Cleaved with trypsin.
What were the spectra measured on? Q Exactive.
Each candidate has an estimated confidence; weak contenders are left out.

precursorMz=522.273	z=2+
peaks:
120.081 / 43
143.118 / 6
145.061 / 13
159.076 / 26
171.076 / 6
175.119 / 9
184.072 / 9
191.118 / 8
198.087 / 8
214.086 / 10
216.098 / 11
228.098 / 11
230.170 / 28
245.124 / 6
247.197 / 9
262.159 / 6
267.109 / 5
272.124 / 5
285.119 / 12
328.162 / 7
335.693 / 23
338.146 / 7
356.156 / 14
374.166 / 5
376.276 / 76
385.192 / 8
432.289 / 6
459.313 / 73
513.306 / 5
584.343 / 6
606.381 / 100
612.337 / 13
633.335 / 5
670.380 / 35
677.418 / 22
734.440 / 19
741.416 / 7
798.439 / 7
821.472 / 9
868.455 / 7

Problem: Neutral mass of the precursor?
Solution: Neutral mass: 1042.531 Da; formula: (m/z − 1.00728) × 2.

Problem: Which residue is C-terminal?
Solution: Lysine, symbol K.

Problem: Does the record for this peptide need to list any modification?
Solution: Yes, the peptide has oxidation on M7 and a TMT 6/10/11-plex tag on K8.

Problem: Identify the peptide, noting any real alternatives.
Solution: TGSGAFM(+15.99)K(+229.16)
Certainty: firm

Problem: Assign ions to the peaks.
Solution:
* 376.276 = y1+ +K(+229.16)
* 670.380 = y3+ +FM(+15.99)
* 741.416 = y4+ +A
* 798.439 = y5+ +G
* 159.076 = b2+ +TG
* 374.166 = b5+ +SGA
* 459.313 = y2-CH4SO+
* 606.381 = y3-CH4SO+
* 677.418 = y4-CH4SO+
* 734.440 = y5-CH4SO+
* 821.472 = y6-CH4SO+
* 228.098 = b3-H2O+
* 285.119 = b4-H2O+
* 356.156 = b5-H2O+
* 198.087 = internal SGA-H2O
* 216.098 = internal SGA
* 120.081 = immonium F
* 230.170 = intact tag

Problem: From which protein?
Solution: Pyrimidine-nucleoside phosphorylase (pdp, Q99SC3), residues 202 to 209.

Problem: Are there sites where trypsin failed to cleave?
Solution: Zero.

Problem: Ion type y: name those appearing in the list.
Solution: y1, y3, y4 and y5.